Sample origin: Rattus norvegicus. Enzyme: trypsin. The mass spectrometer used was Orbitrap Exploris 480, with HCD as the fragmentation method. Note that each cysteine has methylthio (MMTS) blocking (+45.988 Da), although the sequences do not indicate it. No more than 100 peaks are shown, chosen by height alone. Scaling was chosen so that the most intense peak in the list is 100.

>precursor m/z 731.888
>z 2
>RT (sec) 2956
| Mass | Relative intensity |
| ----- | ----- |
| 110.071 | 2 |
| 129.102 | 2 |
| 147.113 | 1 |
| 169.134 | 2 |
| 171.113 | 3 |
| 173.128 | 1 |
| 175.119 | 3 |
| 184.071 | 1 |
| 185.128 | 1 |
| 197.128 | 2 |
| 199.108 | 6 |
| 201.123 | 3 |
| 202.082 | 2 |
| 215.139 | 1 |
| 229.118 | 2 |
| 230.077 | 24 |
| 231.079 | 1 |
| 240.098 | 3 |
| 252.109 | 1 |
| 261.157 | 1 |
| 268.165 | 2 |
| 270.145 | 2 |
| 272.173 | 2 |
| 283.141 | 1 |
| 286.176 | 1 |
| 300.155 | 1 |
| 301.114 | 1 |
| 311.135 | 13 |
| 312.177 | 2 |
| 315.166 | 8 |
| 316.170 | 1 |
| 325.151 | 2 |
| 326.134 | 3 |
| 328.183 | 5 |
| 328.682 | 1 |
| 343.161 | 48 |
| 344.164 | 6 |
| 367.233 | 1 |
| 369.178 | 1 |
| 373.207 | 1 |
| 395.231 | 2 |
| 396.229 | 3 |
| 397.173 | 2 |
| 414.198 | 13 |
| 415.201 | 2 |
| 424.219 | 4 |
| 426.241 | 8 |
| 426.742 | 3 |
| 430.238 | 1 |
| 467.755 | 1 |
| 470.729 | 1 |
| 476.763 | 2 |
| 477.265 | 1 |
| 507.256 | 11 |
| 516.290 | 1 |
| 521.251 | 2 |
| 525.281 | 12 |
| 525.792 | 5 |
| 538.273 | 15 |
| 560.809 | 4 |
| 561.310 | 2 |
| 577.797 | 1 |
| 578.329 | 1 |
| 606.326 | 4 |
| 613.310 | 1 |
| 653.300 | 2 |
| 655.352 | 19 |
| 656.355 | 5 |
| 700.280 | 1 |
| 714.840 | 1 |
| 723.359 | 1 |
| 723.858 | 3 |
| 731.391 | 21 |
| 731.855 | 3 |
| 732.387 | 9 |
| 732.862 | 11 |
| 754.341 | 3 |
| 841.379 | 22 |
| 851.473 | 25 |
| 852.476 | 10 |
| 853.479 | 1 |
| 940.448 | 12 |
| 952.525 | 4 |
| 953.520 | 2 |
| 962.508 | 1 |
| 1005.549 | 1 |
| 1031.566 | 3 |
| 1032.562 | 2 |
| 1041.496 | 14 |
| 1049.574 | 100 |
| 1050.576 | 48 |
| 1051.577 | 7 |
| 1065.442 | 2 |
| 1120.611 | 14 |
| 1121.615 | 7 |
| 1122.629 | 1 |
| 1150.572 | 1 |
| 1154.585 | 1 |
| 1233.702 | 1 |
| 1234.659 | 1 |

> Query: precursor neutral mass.
1461.761 Da, where the mass equals 2 times (m/z − 1.00728).

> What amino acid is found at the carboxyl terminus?
Arginine, written R.

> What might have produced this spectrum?
NDLAPTPVPQSAPR
P(correct): 0.99
Competing matches: nothing close

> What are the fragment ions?
y1	175.119
y2	272.173
y4	430.238
y6	655.352
y8	851.473
y8^2	426.241
y9	952.525
y9^2	476.763
y10	1049.574
y11	1120.611
y11^2	560.809
y12	1233.702
b2	230.077
b3	343.161
b4	414.198
y9-H2O^2	467.755
y10-H2O	1031.566
y10-H2O^2	516.290
b3-H2O	325.151
b3-NH3	326.134
b4-NH3	397.173
a2	202.082
a3	315.166
int. PV-CO	169.134
int. PT-CO	171.113
int. LA	185.128
int. PV	197.128
int. PT	199.108
int. DL-CO	201.123
int. DL	229.118
int. APT	270.145
int. DLA	300.155
int. PTPV	395.231
b2 iso1	231.079
a3 iso1	316.170
b3 iso1	344.164
b4 iso1	415.201
y8^2 iso1	426.742
y9^2 iso1	477.265
y11^2 iso1	561.310
y6 iso1	656.355
y8 iso1	852.476
y8 iso2	853.479
y9 iso1	953.520
y10-H2O iso1	1032.562
y10 iso1	1050.576
y10 iso2	1051.577
y11 iso1	1121.615

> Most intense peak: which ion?
The peak at m/z 1049.574 is the ion y10, which here means the last 10 residues (PTPVPQSAPR), charge 1+.

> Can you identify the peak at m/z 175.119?
m/z 175.119 = y1; the last residue (R), charge 1+.

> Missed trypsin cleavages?
Count: 0.